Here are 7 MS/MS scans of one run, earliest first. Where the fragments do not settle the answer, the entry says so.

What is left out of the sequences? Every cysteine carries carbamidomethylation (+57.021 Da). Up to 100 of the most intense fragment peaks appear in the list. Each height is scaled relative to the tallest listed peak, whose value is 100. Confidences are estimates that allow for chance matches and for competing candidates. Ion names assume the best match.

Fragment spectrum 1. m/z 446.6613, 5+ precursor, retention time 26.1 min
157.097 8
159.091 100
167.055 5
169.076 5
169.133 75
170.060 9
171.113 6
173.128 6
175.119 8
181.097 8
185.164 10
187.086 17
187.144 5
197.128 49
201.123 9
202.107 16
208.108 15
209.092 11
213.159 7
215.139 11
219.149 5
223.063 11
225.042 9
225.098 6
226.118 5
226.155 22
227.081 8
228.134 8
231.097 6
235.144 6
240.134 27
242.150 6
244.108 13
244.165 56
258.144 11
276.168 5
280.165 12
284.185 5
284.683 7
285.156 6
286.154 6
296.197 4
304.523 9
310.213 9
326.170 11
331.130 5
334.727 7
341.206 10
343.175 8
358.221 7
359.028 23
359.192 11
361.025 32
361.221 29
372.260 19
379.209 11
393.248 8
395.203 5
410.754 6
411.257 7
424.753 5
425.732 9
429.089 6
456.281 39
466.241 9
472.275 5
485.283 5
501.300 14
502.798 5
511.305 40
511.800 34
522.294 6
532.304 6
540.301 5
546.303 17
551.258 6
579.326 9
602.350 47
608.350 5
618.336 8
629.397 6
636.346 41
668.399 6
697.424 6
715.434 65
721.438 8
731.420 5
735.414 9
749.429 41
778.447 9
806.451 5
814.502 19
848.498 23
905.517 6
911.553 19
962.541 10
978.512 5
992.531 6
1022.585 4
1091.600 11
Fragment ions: none made
Best candidate: unidentified

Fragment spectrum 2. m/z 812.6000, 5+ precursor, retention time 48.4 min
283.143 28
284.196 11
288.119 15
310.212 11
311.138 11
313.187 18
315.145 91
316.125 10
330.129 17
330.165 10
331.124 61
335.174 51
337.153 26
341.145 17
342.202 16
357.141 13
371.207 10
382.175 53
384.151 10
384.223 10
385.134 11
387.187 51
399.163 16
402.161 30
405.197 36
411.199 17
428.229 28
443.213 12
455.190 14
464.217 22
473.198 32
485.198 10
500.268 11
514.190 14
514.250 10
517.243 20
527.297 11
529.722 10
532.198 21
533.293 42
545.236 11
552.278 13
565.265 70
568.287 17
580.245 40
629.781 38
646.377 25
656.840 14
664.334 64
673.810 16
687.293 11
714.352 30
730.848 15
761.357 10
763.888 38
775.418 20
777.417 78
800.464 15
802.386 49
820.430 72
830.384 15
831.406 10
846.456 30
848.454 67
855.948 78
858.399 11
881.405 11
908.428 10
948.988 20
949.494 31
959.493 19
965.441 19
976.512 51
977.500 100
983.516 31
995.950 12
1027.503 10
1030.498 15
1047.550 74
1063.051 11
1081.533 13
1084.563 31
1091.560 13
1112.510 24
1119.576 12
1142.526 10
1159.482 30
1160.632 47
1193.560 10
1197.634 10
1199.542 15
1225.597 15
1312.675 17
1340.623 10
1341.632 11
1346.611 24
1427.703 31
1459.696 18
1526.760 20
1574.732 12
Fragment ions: 405.197 (y3), 533.293 (y4), 646.377 (y5), 775.418 (y6), 846.456 (y7), 983.516 (y8), 1084.563 (y9), 1197.634 (y10), 1312.675 (y11), 656.840 (y11²⁺), 1427.703 (y12), 714.352 (y12²⁺), 1526.760 (y13), 763.888 (y13²⁺), 820.430 (y14²⁺), 855.948 (y15²⁺), 948.988 (y16²⁺), 977.500 (y17²⁺), 1119.576 (y21²⁺), 382.175 (b3), 545.236 (b4), 802.386 (b6), 1027.503 (b8), 514.250 (b8²⁺), 1142.526 (b9), 1199.542 (b10), 1346.611 (b11), 673.810 (b11²⁺), 1459.696 (b12), 1574.732 (b13), 995.950 (b19²⁺), 387.187 (y3-H2O), 517.243 (a4), 284.196 (internal ALV), 315.145 (internal GWA), 330.129 (internal VDD), 330.165 (internal IDT), 341.145 (internal PQD), 371.207 (internal WAL), 428.229 (internal IGWA), 443.213 (internal LVDD), 500.268 (internal EIKE), 568.287 (internal FYTR), 949.494 (y16²⁺+i)
Best candidate: YAFYTRPQDGFIDTGSGGGIGWALVDDITHAEIKEEK selected as M+2
Conf.: confident, 99%
Other possibilities: n/a
Molecular formula: C183H270N46O59; Intensity explained: 48%; Bond coverage: 26 of 36; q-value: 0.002; Order not shown by the fragments: Y1-F3, T5-R6, P7-Q8, T14-S16, E35-K37

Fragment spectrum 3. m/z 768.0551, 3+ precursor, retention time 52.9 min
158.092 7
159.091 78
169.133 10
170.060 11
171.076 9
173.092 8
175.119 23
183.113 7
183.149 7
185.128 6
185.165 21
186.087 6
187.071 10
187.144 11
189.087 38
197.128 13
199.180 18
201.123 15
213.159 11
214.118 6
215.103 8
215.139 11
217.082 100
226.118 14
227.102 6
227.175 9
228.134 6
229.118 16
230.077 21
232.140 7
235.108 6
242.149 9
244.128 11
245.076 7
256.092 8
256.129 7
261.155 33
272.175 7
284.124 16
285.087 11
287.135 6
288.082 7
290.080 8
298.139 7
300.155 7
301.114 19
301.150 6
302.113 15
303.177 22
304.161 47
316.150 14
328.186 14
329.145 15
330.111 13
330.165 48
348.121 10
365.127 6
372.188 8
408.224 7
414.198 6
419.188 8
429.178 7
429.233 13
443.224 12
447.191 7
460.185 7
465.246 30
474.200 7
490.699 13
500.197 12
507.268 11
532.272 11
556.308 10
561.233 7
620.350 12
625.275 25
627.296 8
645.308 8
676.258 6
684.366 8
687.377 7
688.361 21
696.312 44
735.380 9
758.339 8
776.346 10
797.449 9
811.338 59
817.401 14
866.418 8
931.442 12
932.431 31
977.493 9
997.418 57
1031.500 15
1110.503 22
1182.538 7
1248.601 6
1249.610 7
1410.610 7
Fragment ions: 175.119 (y1), 507.268 (y4), 620.350 (y5), 735.380 (y6), 866.418 (y7), 1248.601 (y11), 213.159 (b2), 328.186 (b3), 158.092 (y1-NH3), 185.165 (a2), 1249.610 (y11+i)
Best candidate: VLDPGETDILPGEVMDIGQFR selected as M+1
Conf.: fairly confident, 90%
Other possibilities: n/a
Molecular formula: C101H161N25O34S; Intensity explained: 9%; Bond coverage: 8 of 20; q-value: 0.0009; Order not shown by the fragments: V1-L2, P4-L10, P11-V14, G18-F20

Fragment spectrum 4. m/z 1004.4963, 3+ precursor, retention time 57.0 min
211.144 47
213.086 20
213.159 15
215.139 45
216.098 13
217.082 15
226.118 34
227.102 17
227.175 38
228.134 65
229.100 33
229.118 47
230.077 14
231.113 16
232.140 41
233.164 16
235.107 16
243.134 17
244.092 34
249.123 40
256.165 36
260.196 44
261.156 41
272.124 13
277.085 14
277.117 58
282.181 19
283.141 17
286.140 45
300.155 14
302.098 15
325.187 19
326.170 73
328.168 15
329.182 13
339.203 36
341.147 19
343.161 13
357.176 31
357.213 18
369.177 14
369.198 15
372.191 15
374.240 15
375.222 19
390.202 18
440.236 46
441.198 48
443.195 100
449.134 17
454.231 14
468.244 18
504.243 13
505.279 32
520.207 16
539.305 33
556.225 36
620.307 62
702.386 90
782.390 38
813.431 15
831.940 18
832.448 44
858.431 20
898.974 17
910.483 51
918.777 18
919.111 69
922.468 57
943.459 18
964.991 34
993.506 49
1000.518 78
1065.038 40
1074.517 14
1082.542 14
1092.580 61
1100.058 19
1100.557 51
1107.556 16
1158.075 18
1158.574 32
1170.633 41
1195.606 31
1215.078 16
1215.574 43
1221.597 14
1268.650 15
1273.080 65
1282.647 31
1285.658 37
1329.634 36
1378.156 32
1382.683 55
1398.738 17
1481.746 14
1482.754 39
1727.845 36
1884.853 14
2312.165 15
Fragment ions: 260.196 (y2), 375.222 (y3), 702.386 (y6), 922.468 (y8), 993.506 (y9), 1092.580 (y10), 277.117 (b2), 390.202 (b3), 504.243 (b4), 1100.557 (b10), 357.213 (y3-H2O), 372.191 (b3-H2O), 1082.542 (b10-H2O), 249.123 (a2)
Best candidate: EFINPIQ[Deamidated]TGVEAAM[Oxidation]QDGVVAGYPMVDIK selected as M+2
Conf.: leaning, 65%
Other possibilities: EFIN[Deamidated]PIQTGVEAAM[Oxidation]QDGVVAGYPMVDIK selected as M+2 [doubtful, 10%]; EFINPIQTGVEAAM[Oxidation]QDGVVAGYPMVDIK selected as M+3 [doubtful, 5%]
Protein match: Elongation factor G (fusA, A0A8D5A2A3)

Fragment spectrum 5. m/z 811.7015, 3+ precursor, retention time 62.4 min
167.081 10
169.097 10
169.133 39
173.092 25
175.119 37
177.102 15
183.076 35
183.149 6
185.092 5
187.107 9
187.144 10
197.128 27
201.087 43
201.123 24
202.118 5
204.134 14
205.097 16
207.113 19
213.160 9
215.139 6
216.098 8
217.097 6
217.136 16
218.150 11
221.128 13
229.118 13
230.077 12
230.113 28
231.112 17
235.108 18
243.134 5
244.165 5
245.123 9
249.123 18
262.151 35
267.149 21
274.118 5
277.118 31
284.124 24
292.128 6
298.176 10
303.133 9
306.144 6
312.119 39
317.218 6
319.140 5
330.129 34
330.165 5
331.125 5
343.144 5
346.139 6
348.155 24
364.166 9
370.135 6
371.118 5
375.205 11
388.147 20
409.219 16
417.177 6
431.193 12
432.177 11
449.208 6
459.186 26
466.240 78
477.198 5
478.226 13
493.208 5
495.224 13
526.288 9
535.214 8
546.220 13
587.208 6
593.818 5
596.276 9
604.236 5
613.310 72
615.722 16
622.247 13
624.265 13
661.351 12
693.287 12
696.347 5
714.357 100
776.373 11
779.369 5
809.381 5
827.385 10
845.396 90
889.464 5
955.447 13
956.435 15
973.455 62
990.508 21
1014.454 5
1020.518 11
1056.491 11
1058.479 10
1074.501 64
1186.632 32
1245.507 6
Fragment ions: 175.119 (y1), 262.151 (y2), 409.219 (y3), 466.240 (y4), 613.310 (y5), 714.357 (y6), 845.396 (y7), 973.455 (y8), 1074.501 (y9), 201.087 (b2), 330.129 (b3), 477.198 (b4), 624.265 (b5), 1245.507 (b11), 245.123 (y2-NH3), 596.276 (y5-NH3), 696.347 (y6-H2O), 827.385 (y7-H2O), 955.447 (y8-H2O), 956.435 (y8-NH3), 478.226 (y8-H2O²⁺), 1056.491 (y9-H2O), 183.076 (b2-H2O), 312.119 (b3-H2O), 459.186 (b4-H2O), 693.287 (b6-H2O), 173.092 (a2), 177.102 (internal FG-CO), 187.144 (internal LT-CO), 197.128 (internal LT-H2O), 201.123 (internal DL-CO), 202.118 (internal TQ-CO), 205.097 (internal FG), 207.113 (internal FS-CO), 215.139 (internal LT), 216.098 (internal TN), 217.097 (internal FS-H2O), 221.128 (internal TF-CO), 229.118 (internal DL), 230.077 (internal ND), 230.113 (internal TQ), 231.112 (internal TF-H2O), 235.108 (internal FS), 249.123 (internal TF), 274.118 (internal SFG-H2O), 277.118 (internal EF), 292.128 (internal SFG), 306.144 (internal FGT), 330.165 (internal DLT), 331.125 (internal TND), 348.155 (internal AEF), 388.147 (internal GTND), 495.224 (internal AEFF)
Best candidate: EAEFFSFGTNDLTQMTFGFSR selected as M+1
Conf.: fairly confident, 95%
Other possibilities: n/a
Molecular formula: C110H154N26O35S; Intensity explained: 72%; Bond coverage: 14 of 20; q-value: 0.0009; Order not shown by the fragments: E1-A2, S6-D11

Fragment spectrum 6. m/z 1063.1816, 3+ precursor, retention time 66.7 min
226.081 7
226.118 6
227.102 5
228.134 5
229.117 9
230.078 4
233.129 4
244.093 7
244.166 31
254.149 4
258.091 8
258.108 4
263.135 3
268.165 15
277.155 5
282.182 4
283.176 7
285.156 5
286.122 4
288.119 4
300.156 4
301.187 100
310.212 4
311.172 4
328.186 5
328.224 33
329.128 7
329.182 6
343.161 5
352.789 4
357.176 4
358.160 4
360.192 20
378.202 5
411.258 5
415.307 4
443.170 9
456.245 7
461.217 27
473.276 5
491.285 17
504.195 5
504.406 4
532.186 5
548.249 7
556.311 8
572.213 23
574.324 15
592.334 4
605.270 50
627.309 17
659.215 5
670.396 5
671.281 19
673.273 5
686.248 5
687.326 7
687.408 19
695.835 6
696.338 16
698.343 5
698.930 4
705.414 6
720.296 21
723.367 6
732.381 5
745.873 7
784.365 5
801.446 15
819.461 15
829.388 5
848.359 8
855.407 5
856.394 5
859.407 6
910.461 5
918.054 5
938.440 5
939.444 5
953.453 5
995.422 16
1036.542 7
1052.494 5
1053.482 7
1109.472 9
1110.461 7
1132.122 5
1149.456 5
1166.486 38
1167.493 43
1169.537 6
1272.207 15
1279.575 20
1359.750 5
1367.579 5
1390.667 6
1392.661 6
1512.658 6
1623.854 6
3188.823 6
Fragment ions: 301.187 (y3), 461.217 (y4), 548.249 (y5), 605.270 (y6), 720.296 (y7), 848.359 (y8), 995.422 (y9), 1109.472 (y10), 1166.486 (y11), 1279.575 (y12), 328.224 (b3), 491.285 (b4), 592.334 (b5), 705.414 (b6), 819.461 (b7), 1390.667 (b12), 283.176 (y3-H2O), 1149.456 (y11-NH3), 310.212 (b3-H2O), 473.276 (b4-H2O), 574.324 (b5-H2O), 687.408 (b6-H2O), 801.446 (b7-H2O), 226.081 (internal NE-H2O), 228.134 (internal LN), 229.117 (internal EV), 244.093 (internal NE), 258.091 (internal PC), 277.155 (internal LY), 285.156 (internal LGN), 311.172 (internal TLN-H2O), 329.128 (internal PCA), 329.182 (internal TLN), 343.161 (internal NEV), 360.192 (internal LYT-H2O), 378.202 (internal LYT), 443.170 (internal NPCA), 456.245 (internal NEVI), 572.213 (internal PCANE), 671.281 (internal PCANEV), 1167.493 (y11+i)
Best candidate: TILYTLNPCANEVIATMLGNFQDGSCPGK selected as M+3
Conf.: confident, 99%
Other possibilities: n/a
Molecular formula: C137H218N36O45S3; Intensity explained: 64%; Bond coverage: 16 of 28; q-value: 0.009; Order not shown by the fragments: T1-L3, P8-E12, V13-M17, P27-K29

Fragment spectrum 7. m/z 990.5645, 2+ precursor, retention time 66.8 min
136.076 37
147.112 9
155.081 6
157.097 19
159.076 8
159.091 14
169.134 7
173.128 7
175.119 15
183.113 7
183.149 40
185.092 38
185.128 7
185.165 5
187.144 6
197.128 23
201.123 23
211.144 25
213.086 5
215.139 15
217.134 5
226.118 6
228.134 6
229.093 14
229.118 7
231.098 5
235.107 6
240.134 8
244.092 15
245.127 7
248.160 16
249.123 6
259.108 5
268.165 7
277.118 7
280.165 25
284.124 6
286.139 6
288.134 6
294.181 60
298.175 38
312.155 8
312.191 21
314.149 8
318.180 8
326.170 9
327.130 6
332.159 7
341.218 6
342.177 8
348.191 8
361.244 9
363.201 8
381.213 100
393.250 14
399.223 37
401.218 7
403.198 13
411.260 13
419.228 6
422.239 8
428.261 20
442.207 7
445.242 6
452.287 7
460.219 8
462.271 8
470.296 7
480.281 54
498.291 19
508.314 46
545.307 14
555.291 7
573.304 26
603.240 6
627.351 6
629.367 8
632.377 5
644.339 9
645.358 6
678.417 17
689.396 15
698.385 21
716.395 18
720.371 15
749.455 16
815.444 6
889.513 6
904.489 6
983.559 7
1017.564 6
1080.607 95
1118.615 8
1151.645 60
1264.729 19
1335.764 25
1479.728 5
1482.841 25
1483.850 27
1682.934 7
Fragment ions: 147.112 (y1), 248.160 (y2), 361.244 (y3), 508.314 (y4), 678.417 (y6), 749.455 (y7), 983.559 (y9), 1080.607 (y10), 1151.645 (y11), 1264.729 (y12), 1335.764 (y13), 1482.841 (y14), 185.092 (b2), 298.175 (b3), 399.223 (b4), 498.291 (b5), 645.358 (b6), 716.395 (b7), 889.513 (y17-H2O²⁺), 280.165 (b3-H2O), 381.213 (b4-H2O), 480.281 (b5-H2O), 627.351 (b6-H2O), 698.385 (b7-H2O), 157.097 (a2), 470.296 (a5), 173.128 (internal TV-CO), 183.113 (internal TV-H2O), 183.149 (internal PI-CO), 185.128 (internal AI), 187.144 (internal IT-CO), 197.128 (internal IT-H2O), 201.123 (internal TV), 211.144 (internal PI), 215.139 (internal IT), 235.107 (internal SF), 294.181 (internal PIT-H2O), 312.191 (internal PIT), 314.149 (internal PSF-H2O), 318.180 (internal VFA), 332.159 (internal PSF), 348.191 (internal TVF), 403.198 (internal APSF), 411.260 (internal PITV), 419.228 (internal TVFA), 460.219 (internal PSFAG), 573.304 (internal PSFAGI), 629.367 (internal PITVFA), 1483.850 (y14+i)
Best candidate: SPITVFAIAPSFAGIFLTK
Conf.: confident, 99%
Other possibilities: n/a
Molecular formula: C97H150N20O24; Intensity explained: 72%; Bond coverage: 15 of 18; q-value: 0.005; Cleavage: one end was not made by the enzyme; Order not shown by the fragments: S1-P2, S11-F12, G14-I15

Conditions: Proteolytic enzyme: trypsin. Which instrument and fragmentation? Q Exactive and HCD.